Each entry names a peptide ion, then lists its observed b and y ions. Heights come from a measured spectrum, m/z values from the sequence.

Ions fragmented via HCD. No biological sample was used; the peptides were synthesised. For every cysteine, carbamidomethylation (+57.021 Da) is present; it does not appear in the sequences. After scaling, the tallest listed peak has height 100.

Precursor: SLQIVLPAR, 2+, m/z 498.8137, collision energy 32
(175.119) 10 y1
(201.123) 29 b2
(228.650) 2 y4^2
(278.184) 1 y5^2
(329.182) 39 b3
(343.209) 51 y3
(442.266) 10 b4
(456.293) 47 y4
(541.334) 2 b5
(555.361) 100 y5
(668.445) 82 y6
(796.504) 42 y7

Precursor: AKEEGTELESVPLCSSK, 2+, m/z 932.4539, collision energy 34
(147.113) 4 y1
(200.139) 11 b2
(234.145) 6 y2
(321.177) 10 y3
(329.182) 11 b3
(458.225) 6 b4
(481.208) 23 y4
(515.246) 2 b5
(594.292) 5 y5
(616.294) 1 b6
(691.344) 100 y6
(692.354) 12 b13^2
(745.336) 3 b7
(790.413) 7 y7
(858.420) 3 b8
(877.445) 11 y8
(896.935) 3 y16^2
(987.463) 3 b9
(1006.487) 11 y9
(1074.495) 3 b10
(1119.571) 8 y10
(1173.563) 4 b11
(1248.614) 5 y11
(1349.662) 2 y12
(1406.683) 7 y13
(1535.726) 3 y14
(1664.768) 3 y15

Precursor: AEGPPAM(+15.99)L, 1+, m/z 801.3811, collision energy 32
(258.108) 20 b3
(279.137) 12 y2
(355.161) 9 b4
(447.227) 36 y4
(452.214) 12 b5
(523.251) 17 b6
(544.280) 100 y5
(601.301) 68 y6
(670.286) 16 b7

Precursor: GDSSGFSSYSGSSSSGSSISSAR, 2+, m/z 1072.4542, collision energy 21
(175.119) 10 y1
(246.156) 6 y2
(333.188) 13 y3
(420.220) 52 y4
(533.304) 9 y5
(551.210) 24 b6
(620.336) 19 y6
(638.242) 18 b7
(707.368) 7 y7
(725.274) 12 b8
(764.390) 18 y8
(851.422) 21 y9
(870.887) 13 y18^2
(888.337) 24 b9
(899.398) 34 y19^2
(938.454) 28 y10
(942.914) 24 y20^2
(975.369) 18 b10
(986.430) 33 y21^2
(1025.486) 37 y11
(1032.391) 7 b11
(1112.518) 24 y12
(1119.422) 9 b12
(1169.539) 57 y13
(1206.455) 12 b13
(1256.571) 100 y14
(1380.519) 6 b15
(1419.635) 49 y15
(1506.667) 39 y16
(1524.572) 6 b17
(1593.699) 55 y17
(1724.688) 19 b19
(1811.720) 9 b20

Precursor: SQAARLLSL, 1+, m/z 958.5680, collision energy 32
(216.098) 42 b2
(219.134) 8 y2
(287.135) 65 b3
(358.172) 28 b4
(514.273) 100 b5
(627.357) 27 b6
(672.440) 13 y6
(740.441) 28 b7
(743.477) 14 y7
(827.473) 46 b8

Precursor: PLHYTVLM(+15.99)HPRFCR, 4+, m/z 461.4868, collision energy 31
(174.605) 2 b3^2
(175.119) 16 y1
(211.144) 8 b2
(256.137) 3 b4^2
(291.482) 2 y6^3
(306.661) 24 b5^2
(348.203) 44 b3
(356.195) 2 b6^2
(368.190) 37 y5^2
(378.188) 8 y8^3
(411.211) 3 y9^3
(412.737) 3 b7^2
(436.719) 38 y6^2
(482.218) 4 y3
(510.237) 57 y7^2
(511.266) 13 b4
(544.934) 23 y12^3
(566.779) 100 y8^2
(582.629) 6 y13^3
(612.314) 21 b5
(616.313) 59 y9^2
(666.837) 40 y10^2
(711.382) 12 b6
(735.372) 4 y5
(748.368) 33 y11^2

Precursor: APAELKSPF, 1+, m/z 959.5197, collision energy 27
(169.097) 4 b2
(240.134) 5 b3
(263.139) 8 y2
(350.171) 6 y3
(369.177) 30 b4
(478.266) 15 y4
(482.261) 47 b5
(591.350) 7 y5
(610.356) 48 b6
(697.388) 100 b7
(720.393) 4 y6
(794.441) 2 b8

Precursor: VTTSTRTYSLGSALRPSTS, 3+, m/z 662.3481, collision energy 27
(106.050) 6 y1
(201.123) 35 b2
(207.098) 3 y2
(391.182) 13 y4
(409.722) 3 y8^2
(438.233) 3 y9^2
(455.735) 1 b8^2
(490.251) 7 b5
(494.775) 2 y10^2
(499.251) 4 b9^2
(538.291) 3 y11^2
(547.283) 17 y5
(619.822) 1 y12^2
(627.820) 2 b12^2
(646.352) 2 b6
(660.367) 33 y6
(663.338) 2 b13^2
(731.405) 16 y7
(747.400) 4 b7
(748.397) 4 y14^2
(797.931) 23 b15^2
(798.921) 11 y15^2
(818.437) 21 y8
(842.437) 20 y16^2
(875.458) 51 y9
(889.973) 3 b17^2
(892.961) 100 y17^2
(910.463) 7 b8
(940.497) 6 b18^2
(943.484) 32 y18^2
(988.542) 4 y10
(997.495) 14 b9
(1075.574) 5 y11
(1110.579) 6 b10
(1167.600) 4 b11

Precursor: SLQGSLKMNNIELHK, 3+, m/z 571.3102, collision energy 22
(201.123) 45 b2
(329.182) 14 b3
(526.298) 7 y4
(620.348) 3 y10^2
(663.864) 7 y11^2
(692.374) 100 y12^2
(756.404) 93 y13^2